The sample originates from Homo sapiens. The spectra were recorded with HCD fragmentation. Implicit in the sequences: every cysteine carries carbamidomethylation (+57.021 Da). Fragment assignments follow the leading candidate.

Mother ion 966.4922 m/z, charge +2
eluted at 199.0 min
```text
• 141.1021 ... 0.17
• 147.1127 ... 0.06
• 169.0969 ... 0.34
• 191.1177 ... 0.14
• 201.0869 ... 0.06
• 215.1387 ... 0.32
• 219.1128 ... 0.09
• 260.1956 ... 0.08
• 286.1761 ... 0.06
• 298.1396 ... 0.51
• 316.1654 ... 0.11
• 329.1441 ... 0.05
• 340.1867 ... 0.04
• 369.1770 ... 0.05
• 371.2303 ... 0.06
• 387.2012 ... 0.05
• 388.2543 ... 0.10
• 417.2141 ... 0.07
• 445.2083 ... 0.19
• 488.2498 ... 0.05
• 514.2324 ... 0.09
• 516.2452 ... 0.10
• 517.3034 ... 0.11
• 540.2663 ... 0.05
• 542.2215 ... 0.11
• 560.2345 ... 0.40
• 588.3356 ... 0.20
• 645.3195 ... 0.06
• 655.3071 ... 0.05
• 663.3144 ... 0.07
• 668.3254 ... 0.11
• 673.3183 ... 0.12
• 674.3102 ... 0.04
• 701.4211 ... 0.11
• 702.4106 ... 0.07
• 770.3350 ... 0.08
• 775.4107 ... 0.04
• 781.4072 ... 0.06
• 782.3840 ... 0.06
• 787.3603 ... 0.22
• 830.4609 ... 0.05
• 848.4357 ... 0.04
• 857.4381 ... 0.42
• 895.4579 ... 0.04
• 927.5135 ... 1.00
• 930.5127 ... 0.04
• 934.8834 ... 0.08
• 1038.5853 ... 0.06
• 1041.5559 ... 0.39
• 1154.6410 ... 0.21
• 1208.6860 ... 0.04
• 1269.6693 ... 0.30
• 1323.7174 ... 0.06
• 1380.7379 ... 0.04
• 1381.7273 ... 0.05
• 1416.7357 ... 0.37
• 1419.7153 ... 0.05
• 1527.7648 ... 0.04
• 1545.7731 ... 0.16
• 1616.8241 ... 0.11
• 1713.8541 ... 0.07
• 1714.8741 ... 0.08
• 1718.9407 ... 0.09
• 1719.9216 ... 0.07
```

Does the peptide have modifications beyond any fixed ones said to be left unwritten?
None to report.

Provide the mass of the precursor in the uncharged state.
1930.970 Da, which is the difference m/z − 1.00728 multiplied by 2.

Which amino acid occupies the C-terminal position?
That is lysine (K).

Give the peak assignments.
141.1021 = internal-PA-28; 147.1127 = y1; 169.0969 = internal-PA; 191.1177 = a2; 201.0869 = internal-AE; 219.1128 = b2; 260.1956 = y2; 298.1396 = internal-PAE; 316.1654 = b3; 329.1441 = internal-AEQ; 340.1867 = internal-PEL; 371.2303 = y3-17; 387.2012 = b4; 388.2543 = y3; 445.2083 = internal-FPAE; 488.2498 = a5; 516.2452 = b5; 517.3034 = y4; 540.2663 = internal-PELAE; 560.2345 = internal-PAEFD; 588.3356 = y5; 663.3144 = b6; 668.3254 = internal-PELAEQ; 673.3183 = internal-PAEFDL; 701.4211 = y6; 830.4609 = y7; 848.4357 = y15-18^2+; 857.4381 = y15^2+; 927.5135 = y8; 1041.5559 = y9; 1154.6410 = y10; 1269.6693 = y11; 1416.7357 = y12; 1527.7648 = y13-18; 1545.7731 = y13; 1616.8241 = y14; 1713.8541 = y15

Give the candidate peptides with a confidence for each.
AFPAEFDLNPELAEQIK (prob. 99%)

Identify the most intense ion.
mz=927.5135; ion=y8; description=the last 8 residues (PELAEQIK), charge 1+